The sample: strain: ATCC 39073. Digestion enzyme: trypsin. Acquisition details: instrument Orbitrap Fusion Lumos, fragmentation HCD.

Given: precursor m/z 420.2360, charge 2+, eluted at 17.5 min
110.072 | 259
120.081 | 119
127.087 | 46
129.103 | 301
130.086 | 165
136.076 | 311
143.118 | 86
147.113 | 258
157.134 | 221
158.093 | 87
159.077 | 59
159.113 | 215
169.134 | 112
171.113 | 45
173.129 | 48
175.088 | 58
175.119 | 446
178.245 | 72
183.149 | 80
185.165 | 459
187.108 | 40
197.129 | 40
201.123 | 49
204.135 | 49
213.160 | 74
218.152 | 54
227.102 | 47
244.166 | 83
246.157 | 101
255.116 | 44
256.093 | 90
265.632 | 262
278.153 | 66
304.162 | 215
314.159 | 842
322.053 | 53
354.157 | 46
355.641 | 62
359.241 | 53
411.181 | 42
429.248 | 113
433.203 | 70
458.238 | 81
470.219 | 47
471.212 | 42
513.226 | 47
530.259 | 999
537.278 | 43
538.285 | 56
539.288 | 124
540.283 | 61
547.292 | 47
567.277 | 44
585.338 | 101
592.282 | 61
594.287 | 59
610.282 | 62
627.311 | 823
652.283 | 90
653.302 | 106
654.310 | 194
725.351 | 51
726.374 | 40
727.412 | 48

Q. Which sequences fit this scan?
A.
#1 LVPPEER [0.99]

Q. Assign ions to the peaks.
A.
y(1)	175.12
y(2)	304.16
y(3)	433.20
y(4)	530.26
y(4)++	265.63
y(5)	627.31
y(5)++	314.16
y(6)	726.37
b(2)	213.16
y(1)-NH3	158.09
y(4)-NH3	513.23
y(5)-NH3	610.28
a(2)	185.17
internal VP-CO	169.13
internal VP	197.13
internal PE	227.10

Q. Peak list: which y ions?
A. y1, y2, y3, y4, y5 and y6.

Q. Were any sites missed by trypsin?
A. The peptide contains none.

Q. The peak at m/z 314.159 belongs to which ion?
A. The ion y(5)++ accounts for m/z 314.159: the last 5 residues (PPEER), charge 2+.